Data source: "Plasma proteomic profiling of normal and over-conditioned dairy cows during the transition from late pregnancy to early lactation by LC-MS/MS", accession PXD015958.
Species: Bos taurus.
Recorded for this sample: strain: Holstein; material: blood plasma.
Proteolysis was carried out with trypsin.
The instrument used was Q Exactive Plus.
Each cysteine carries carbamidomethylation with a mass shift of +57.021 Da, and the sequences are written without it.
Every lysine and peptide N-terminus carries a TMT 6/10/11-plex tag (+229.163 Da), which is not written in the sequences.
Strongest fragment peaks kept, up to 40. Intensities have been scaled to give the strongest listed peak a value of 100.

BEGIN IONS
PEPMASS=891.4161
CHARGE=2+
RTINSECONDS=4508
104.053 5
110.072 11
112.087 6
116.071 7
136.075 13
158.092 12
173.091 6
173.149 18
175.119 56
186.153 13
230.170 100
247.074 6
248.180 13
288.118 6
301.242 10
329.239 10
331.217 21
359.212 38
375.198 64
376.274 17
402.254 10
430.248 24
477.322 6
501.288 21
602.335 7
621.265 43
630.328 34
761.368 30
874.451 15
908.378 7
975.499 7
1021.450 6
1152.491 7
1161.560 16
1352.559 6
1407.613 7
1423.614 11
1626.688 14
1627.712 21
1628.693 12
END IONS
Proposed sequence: EAAEMLTADMDAER
Confidence in the match: 99%
Modifications: only the fixed ones
Error: +0.1 ppm
Backbone bonds with an ion: 10 of 13
Protein's organism: Bos taurus
Matched peaks: intact tag (230.170); y3 (375.198); y1 (175.119); y5 (621.265); b1 (359.212); b4 (630.328); b5 (761.368); b2 (430.248); b3 (501.288); a1 (331.217); b9 (1161.560); b6 (874.451); y1-NH3 (158.092); y13 (1423.614); a2 (402.254); b7 (975.499); a4 (602.335); y8 (908.378); y10 (1152.491); R-NH3 immonium (112.087); internal-DM (247.074); y9 (1021.450); internal-TAD (288.118); internal-TA (173.091); M immonium (104.053)